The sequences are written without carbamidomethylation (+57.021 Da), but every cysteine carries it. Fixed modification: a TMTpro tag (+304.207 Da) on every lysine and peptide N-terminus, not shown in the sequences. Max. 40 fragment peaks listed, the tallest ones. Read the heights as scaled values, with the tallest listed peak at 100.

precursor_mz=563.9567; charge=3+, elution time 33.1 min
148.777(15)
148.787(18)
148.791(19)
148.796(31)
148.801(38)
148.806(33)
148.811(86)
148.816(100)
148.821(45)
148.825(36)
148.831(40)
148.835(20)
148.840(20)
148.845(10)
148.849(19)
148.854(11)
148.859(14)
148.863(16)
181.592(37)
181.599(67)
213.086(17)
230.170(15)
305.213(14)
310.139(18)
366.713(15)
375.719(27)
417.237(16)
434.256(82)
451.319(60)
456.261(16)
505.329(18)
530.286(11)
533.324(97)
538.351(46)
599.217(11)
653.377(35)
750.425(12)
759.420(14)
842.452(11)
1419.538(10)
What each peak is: 533.324 = b2, 434.256 = b1, 451.319 = y1, 538.351 = y2, 653.377 = y3, 375.719 = y4 2+, 505.329 = a2, 417.237 = y5-H3PO4 2+, 366.713 = y4-H2O 2+, 759.420 = b4, 305.213 = whole tag, 750.425 = y4, 530.286 = y7-H3PO4 2+, 842.452 = b5-H3PO4
Sequences that fit:
- EVPET(+79.97)PDSK (confidence 99%)
Mods: phosphorylation on T5; Chemical formula: C58[13C]14H119N12[15N]4O27P; Theoretical neutral mass: 1688.8519 Da; Precursor error: -2.2 ppm; Bond coverage: 7 of 8; Taxon: Mus musculus; Measured neutral mass: 1688.848 Da; Order not shown by the fragments: P3-E4

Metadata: organism=Mus musculus. Conditions of this sample: strain: Collaborative Cross strains (mixed in multiplex); material: heart; treatment: fasted 6 hours; extract: Fe-NTA phosphopeptide enrichment; multiplexed samples: male and female mice of 58 Collaborative Cross strains plus pooled reference. Proteolytic enzyme: trypsin. For these spectra the fragmentation method was HCD.